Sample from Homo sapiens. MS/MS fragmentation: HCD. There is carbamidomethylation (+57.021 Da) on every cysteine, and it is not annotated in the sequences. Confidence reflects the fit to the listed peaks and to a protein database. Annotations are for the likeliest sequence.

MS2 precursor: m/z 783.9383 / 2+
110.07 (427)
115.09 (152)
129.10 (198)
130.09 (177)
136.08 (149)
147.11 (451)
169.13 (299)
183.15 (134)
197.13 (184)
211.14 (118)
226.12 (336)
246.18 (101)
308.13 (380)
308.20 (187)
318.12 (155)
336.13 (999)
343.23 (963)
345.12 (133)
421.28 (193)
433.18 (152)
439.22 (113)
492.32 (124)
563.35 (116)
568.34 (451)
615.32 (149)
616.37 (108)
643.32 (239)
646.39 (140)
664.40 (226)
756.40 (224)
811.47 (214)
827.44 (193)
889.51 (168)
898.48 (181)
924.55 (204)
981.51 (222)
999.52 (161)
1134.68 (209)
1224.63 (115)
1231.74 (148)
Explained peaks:
- y1, 147.11
- y2, 246.18
- y3, 343.23
- y5, 568.34
- y8, 811.47
- y9, 924.55
- y11, 1134.68
- y12, 1231.74
- y12(2+), 616.37
- b3, 336.13
- b4, 433.18
- b6, 643.32
- b7, 756.40
- b8, 827.44
- b9, 898.48
- b10, 999.52
- b12, 1224.63
- y1-H2O, 129.10
- y1-NH3, 130.09
- b3-H2O, 318.12
- b10-H2O, 981.51
- a3, 308.13
- a6, 615.32
- int(PV-CO), 169.13
- int(PI-CO), 183.15
- int(PV), 197.13
- int(PI), 211.14
- int(PQ), 226.12
- int(PPI), 308.20
- int(PPII), 421.28
- int(PPIIA), 492.32
- int(PPIIAA), 563.35
- imm. H, 110.07
Sequence: [Gln->pyro-Glu]-QSHPPIIAATPQPVK - near certain, 99%
PTMs: cyclisation to pyroglutamate on the N-terminus
Formula: C72H115N19O20
Theoretical neutral mass: 1565.8566 Da
Bond coverage: 10 of 14
Order not shown by the fragments: Q1-H3, P5-I6, P11-Q12